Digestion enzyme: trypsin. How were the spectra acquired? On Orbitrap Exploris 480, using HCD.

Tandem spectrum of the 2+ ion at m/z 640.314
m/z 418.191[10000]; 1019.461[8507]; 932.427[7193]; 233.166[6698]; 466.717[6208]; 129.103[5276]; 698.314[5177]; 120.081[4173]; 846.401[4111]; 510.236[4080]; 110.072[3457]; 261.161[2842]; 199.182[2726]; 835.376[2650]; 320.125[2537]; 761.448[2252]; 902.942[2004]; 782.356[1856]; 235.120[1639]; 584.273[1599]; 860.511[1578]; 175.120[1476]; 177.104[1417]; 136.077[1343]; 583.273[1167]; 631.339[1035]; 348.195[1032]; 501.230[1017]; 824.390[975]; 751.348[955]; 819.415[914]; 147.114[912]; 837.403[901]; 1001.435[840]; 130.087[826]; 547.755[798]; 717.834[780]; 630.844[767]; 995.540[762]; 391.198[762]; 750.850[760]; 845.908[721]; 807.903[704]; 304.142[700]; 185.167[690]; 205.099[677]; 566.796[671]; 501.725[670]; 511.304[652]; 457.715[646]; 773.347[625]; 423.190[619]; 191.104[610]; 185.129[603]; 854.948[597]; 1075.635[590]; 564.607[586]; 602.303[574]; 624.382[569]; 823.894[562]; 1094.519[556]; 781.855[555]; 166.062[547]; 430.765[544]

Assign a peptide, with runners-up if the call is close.
FISPHNFMMR [0.99]

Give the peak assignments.
y6^2+ 418.191, y8 1019.461, y7 932.427, a2 233.166, y7^2+ 466.717, y5 698.314, immonium F 120.081, y8^2+ 510.236, immonium H 110.072, b2 261.161, y6 835.376, internal PH 235.120, y4 584.273, y1 175.120, b3 348.195, y8-H2O^2+ 501.230, y8-NH3^2+ 501.725

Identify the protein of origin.
Adenylyl-sulfate reductase subunit alpha (aprA, A0A4P6HRV0, Solidesulfovibrio carbinolicus), residues 534 to 543.

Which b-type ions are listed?
b2 and b3.